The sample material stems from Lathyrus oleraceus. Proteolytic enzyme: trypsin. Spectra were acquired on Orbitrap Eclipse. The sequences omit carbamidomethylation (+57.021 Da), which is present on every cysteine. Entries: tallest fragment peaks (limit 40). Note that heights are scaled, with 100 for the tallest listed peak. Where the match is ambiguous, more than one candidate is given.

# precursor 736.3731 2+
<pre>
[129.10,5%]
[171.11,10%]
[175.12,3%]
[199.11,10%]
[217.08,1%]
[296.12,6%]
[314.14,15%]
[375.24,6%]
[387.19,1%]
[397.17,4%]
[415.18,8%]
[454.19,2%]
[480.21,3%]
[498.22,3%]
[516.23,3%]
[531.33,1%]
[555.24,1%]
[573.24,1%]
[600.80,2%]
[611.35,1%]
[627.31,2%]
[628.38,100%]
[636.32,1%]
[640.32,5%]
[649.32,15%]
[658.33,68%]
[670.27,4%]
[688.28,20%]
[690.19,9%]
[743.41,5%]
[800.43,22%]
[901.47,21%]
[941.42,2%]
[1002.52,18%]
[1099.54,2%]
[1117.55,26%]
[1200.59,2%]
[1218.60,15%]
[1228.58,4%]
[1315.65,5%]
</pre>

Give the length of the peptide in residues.
15 residues in total.

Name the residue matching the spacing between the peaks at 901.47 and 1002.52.
Peak-to-peak difference 101.05; matches threonine (T), residue mass 101.05.

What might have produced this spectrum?
GVPTDTTGDPGVTVR
Confidence in the match: 99%

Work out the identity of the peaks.
| m/z | ion |
|---|---|
| 129.10 | a2 |
| 171.11 | int. PT-CO |
| 175.12 | y1 |
| 199.11 | int. PT |
| 217.08 | int. TD |
| 296.12 | int. PTD-H2O |
| 314.14 | int. PTD |
| 375.24 | y3 |
| 415.18 | int. PTDT |
| 516.23 | int. PTDTT |
| 531.33 | y5 |
| 600.80 | y12-H2O^2+ |
| 611.35 | y6-NH3 |
| 628.38 | y6 |
| 649.32 | y13-H2O^2+ |
| 658.33 | y13^2+ |
| 743.41 | y7 |
| 800.43 | y8 |
| 901.47 | y9 |
| 941.42 | b10 |
| 1002.52 | y10 |
| 1099.54 | y11-H2O |
| 1117.55 | y11 |
| 1200.59 | y12-H2O |
| 1218.60 | y12 |
| 1315.65 | y13 |

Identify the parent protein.
Long chain acyl-CoA synthetase 9 (KIW84_061175, A0A9D5A3T3, Pisum sativum), residues 27 to 41.

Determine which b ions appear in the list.
b10.

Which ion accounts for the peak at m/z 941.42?
Peak m/z 941.42 -> b10: the first 10 residues (GVPTDTTGDP), charge 1+.